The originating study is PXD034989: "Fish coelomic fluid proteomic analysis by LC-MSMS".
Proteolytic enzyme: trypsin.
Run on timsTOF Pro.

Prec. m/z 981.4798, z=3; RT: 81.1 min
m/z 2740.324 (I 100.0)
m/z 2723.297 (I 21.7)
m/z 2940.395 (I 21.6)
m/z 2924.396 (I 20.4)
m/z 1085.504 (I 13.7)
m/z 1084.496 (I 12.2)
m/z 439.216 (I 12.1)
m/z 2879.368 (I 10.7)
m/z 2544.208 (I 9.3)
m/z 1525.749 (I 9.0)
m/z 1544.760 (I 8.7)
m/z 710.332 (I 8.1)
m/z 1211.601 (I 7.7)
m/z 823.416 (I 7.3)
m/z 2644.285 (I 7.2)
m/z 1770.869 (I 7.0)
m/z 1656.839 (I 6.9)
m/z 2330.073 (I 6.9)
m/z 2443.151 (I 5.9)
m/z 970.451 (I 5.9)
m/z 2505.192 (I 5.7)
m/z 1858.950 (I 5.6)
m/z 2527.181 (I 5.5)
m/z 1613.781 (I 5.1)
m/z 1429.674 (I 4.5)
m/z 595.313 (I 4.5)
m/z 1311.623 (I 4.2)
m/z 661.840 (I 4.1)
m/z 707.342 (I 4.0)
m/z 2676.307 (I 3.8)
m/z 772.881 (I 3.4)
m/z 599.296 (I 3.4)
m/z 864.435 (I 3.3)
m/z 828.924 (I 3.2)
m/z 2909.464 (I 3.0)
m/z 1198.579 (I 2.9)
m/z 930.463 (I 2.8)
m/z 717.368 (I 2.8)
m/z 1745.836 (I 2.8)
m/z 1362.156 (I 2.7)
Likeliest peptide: TTPVTIGYHC(+57.02)LSTLSNLNM(+15.99)LDGVYEK [very high]
Modifications: carbamidomethylation on C10 and oxidation on M19; Chemical formula: C128H204N32O43S2; Calculated mass: 2941.4201 Da; Mass error: -0.9 ppm; Intensity explained: 67%; Cleavages seen: 13 of 25; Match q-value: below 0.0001; Protein match: Vitellogenin-like (LOC113039913, A0A6P6J7D4); Observed mass: 2941.418 Da
Annotation: 439.22: y3 +YEK, 595.31: y5 +GV, 710.33: y6 +D, 823.42: y7 +L, 970.45: y8 +M(+15.99), 1084.50: y9 +N, 599.30: y10++ +L, 1311.62: y11 +N, 2330.07: y20, 2443.15: y21 +I, 2544.21: y22 +T, 2740.32: y24 +PV, 1544.76: b14, 772.88: b14++, 1745.84: b16 +SN, 1858.95: b17 +L, 2527.18: y22-NH3, 2723.30: y24-NH3, 1362.16: y24-NH3++, 707.34: b13-H2O++, 1613.78: b15-H2O, 1085.50: y9 iso1